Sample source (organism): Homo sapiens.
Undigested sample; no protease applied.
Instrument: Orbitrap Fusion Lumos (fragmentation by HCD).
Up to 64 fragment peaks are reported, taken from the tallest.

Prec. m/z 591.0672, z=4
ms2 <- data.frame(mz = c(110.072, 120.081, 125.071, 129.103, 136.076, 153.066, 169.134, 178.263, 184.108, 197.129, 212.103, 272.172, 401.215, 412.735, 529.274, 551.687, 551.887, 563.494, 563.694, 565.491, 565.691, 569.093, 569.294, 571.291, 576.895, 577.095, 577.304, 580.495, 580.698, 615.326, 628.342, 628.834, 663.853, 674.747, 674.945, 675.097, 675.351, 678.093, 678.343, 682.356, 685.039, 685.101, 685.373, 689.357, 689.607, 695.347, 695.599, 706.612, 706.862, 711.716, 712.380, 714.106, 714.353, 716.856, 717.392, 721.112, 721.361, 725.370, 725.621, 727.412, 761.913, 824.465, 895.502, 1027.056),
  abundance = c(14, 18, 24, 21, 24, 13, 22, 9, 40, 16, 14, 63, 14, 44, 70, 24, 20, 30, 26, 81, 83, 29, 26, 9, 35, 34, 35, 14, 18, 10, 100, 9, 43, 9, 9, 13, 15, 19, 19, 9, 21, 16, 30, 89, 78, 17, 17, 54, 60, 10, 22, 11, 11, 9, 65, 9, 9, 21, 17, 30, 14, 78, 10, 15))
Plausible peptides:
1. NPPPTIRWFKNDAPVVQEPR [0.90]
PTMs: none; Elemental formula: C108H165N31O29; From protein: Inactive tyrosine-protein kinase transmembrane receptor ROR1 (ROR1, Q01973); Protein positions: 84-103; Measured neutral mass: 2360.240 Da; Order taken from the database: N1-P2, P4-D12, P19-R20
Peak assignments: y5+ (628.342); y7+ (824.465); y4+ (529.274); y18+++ (717.392); y2+ (272.172); y7++ (412.735); a2+ (184.108); y17+++ isotope (685.373); y6+ (727.412); y17+++ (685.039); b12-NH3++ (725.370); imm. F (120.081); y17++ (1027.056); b2+ (212.103); y3+ (401.215); y8+ (895.502)